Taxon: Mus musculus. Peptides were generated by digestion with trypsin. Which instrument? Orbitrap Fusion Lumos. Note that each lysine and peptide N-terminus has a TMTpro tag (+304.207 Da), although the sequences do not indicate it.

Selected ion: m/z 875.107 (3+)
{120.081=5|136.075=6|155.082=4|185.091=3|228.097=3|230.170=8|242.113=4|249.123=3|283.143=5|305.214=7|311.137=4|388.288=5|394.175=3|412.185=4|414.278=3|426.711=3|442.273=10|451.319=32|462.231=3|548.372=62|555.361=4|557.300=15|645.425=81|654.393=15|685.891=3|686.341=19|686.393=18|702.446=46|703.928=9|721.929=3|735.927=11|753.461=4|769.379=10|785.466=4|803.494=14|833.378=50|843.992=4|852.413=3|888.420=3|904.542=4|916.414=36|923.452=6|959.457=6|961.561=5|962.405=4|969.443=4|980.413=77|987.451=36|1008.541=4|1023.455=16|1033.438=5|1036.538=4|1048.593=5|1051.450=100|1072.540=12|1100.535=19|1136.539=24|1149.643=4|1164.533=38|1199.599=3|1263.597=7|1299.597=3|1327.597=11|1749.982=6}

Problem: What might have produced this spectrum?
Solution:
* HDEM(+15.99)M(+15.99)AIYFTSGTTGPPK 0.99

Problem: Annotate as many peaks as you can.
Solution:
| m/z | ion |
|---|---|
| 120.081 | imm(F) |
| 136.075 | imm(Y) |
| 155.082 | internal GP |
| 249.123 | internal FT |
| 283.143 | internal YF-CO |
| 305.214 | tag ion |
| 311.137 | internal YF |
| 394.175 | internal YFT-H2O |
| 412.185 | internal YFT |
| 414.278 | a1 |
| 442.273 | b1 |
| 451.319 | y1 |
| 548.372 | y2 |
| 557.300 | b2 |
| 645.425 | y3 |
| 686.341 | b3 |
| 702.446 | y4 |
| 769.379 | b4-CH4SO |
| 803.494 | y5 |
| 833.378 | b4 |
| 904.542 | y6 |
| 916.414 | b5-CH4SO |
| 961.561 | y7 |
| 962.405 | b5-H2O |
| 980.413 | b5 |
| 987.451 | b6-CH4SO |
| 1023.455 | a6 |
| 1033.438 | b6-H2O |
| 1048.593 | y8 |
| 1051.450 | b6 |
| 1100.535 | b7-CH4SO |
| 1136.539 | a7 |
| 1149.643 | y9 |
| 1164.533 | b7 |
| 1263.597 | b8-CH4SO |
| 1299.597 | a8 |
| 1327.597 | b8 |

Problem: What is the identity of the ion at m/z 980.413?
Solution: At m/z 980.413 the ion is b5, which denotes the first 5 residues (HDEMM), charge 1+.

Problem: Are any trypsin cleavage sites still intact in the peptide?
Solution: The peptide contains none.

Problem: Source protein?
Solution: Acyl-coenzyme A synthetase ACSM3, mitochondrial (Acsm3, Q3UNX5), residues 220 to 237.